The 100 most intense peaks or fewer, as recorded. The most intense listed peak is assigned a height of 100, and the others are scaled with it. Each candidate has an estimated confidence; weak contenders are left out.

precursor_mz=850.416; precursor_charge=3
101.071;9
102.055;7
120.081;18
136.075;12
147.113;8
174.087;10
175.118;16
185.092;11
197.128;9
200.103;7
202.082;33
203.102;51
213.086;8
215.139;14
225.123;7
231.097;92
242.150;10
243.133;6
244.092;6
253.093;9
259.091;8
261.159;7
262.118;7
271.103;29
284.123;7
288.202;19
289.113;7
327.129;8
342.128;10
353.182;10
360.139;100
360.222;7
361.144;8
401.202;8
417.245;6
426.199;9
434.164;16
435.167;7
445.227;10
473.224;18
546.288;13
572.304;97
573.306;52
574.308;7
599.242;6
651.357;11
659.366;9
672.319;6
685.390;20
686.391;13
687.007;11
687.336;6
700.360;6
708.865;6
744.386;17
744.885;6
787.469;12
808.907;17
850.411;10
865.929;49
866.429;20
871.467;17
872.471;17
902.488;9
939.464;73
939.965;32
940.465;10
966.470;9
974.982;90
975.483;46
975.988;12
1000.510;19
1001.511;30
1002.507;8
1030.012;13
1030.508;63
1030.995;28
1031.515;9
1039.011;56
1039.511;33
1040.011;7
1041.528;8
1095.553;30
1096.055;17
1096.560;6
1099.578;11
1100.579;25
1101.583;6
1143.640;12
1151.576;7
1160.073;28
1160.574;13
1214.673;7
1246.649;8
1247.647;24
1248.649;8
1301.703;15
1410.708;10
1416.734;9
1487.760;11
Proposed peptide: TEEIQAFNEADSAIQDKIEEIR
Probability correct: 0.99
Share of listed intensity explained: 62%
Backbone bonds with an ion: 19 of 21
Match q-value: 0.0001
Order taken from the database: T1-E2, I14-Q15
Fragment annotation:
175.118	y1
288.202	y2
417.245	y3
546.288	y4
659.366	y5
787.469	y6
902.488	y7
1143.640	y9
1214.673	y10
1301.703	y11
651.357	y11++
1416.734	y12
708.865	y12++
1487.760	y13
744.386	y13++
808.907	y14++
865.929	y15++
939.464	y16++
974.982	y17++
1039.011	y18++
1095.553	y19++
1160.073	y20++
231.097	b2
360.139	b3
473.224	b4
672.319	b6
700.360	y12-NH3++
966.470	y17-NH3++
1030.012	y18-H2O++
213.086	b2-H2O
342.128	b3-H2O
203.102	a2
445.227	a4
850.411	p+++
200.103	int. QA
215.139	int. EI-CO
225.123	int. EI-H2O
242.150	int. IQ
243.133	int. EI
244.092	int. NE
259.091	int. EE
262.118	int. FN
101.071	immonium Q
102.055	immonium E
120.081	immonium F
361.144	b3 13C
744.885	y13++ 13C
866.429	y15++ 13C
939.965	y16++ 13C
940.465	y16++ 13C2
975.483	y17++ 13C
975.988	y17++ 13C2
1039.511	y18++ 13C
1040.011	y18++ 13C2
1096.055	y19++ 13C
1096.560	y19++ 13C2
1160.574	y20++ 13C

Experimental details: The analysed material came from Marchantia polymorpha. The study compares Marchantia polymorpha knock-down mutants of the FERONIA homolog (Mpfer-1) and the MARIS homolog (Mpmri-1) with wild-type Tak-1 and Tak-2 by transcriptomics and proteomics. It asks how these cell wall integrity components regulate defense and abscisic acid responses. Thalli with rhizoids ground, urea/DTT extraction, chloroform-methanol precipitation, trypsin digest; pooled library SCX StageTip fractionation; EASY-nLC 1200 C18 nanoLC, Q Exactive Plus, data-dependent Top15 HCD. Sample details: run type: fraction series; material: thallus with rhizoids; pooled conditions: Tak-1, Tak-2, Mpfer-1, Mpmri-1; extract: strong cation exchange fractionation; fraction: SCX fraction 7. Protease for the digest: trypsin. Acquired on Q Exactive Plus with HCD.